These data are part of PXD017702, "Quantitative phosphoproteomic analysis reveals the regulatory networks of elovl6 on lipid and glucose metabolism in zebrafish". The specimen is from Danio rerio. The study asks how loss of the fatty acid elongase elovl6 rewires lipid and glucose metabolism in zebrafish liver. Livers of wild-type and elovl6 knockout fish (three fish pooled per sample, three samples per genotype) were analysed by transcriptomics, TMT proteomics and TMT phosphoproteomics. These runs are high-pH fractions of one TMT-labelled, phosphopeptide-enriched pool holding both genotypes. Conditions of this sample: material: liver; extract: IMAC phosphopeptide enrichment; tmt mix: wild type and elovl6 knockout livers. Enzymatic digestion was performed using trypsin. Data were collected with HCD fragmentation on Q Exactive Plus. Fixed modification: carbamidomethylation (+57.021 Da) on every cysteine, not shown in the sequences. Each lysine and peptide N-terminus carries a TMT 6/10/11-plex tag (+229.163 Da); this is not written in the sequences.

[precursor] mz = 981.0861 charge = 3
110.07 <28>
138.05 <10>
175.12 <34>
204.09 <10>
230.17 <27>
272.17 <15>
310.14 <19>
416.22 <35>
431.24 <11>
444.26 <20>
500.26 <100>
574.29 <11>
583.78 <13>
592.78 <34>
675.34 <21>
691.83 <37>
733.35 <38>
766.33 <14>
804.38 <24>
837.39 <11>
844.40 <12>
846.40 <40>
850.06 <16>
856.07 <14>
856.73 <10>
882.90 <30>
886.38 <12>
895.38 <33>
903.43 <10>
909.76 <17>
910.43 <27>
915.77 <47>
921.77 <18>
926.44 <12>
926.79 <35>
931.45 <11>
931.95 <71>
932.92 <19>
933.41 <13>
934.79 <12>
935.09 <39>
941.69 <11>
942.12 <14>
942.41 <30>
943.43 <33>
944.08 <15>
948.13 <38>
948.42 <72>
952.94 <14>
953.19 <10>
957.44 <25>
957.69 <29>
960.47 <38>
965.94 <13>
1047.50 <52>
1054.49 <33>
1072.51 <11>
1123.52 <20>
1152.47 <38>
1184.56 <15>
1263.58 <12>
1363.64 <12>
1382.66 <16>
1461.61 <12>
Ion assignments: 175.12: y1; 416.22: y4; 574.29: y6; 675.34: y7; 804.38: y8; 960.47: y10; 1047.50: y11; 1184.56: y12; 592.78: y12^2+; 1382.66: y14; 691.83: y14^2+; 431.24: b2; 766.33: b5; 895.38: b6; 1152.47: b9; 583.78: y12-H2O^2+; 733.35: y15-H3PO4^2+; 846.40: y17-H3PO4^2+; 886.38: y17-H2O^2+; 910.43: y19-H3PO4^2+; 1123.52: y23-H3PO4^2+; 500.26: b3-H3PO4; 926.44: b7-H3PO4; 1054.49: b9-H3PO4; 1461.61: b12-H3PO4; 948.42: precursor-H3PO4^3+; 110.07: imm(H); 230.17: cleaved tag
Peptide call: SNS[+79.9663]PAEEGAPET[+79.9663]PTHSGVETSAPSGR
Certainty: 0.98
Modifications: phosphorylation on S3 and phosphorylation on T12; Matched intensity: 54%; Bonds covered: 13 of 25; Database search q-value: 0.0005; Source protein: Protein capicua homolog (cicb, A0A8M2BKS3); Residues: 2307-2332; Organism: Danio rerio; Residues the ladder does not order: S1-N2, S3-A5, E7-A9, P10-T12, P13-T14, G17-V18, S21-A22, P23-G25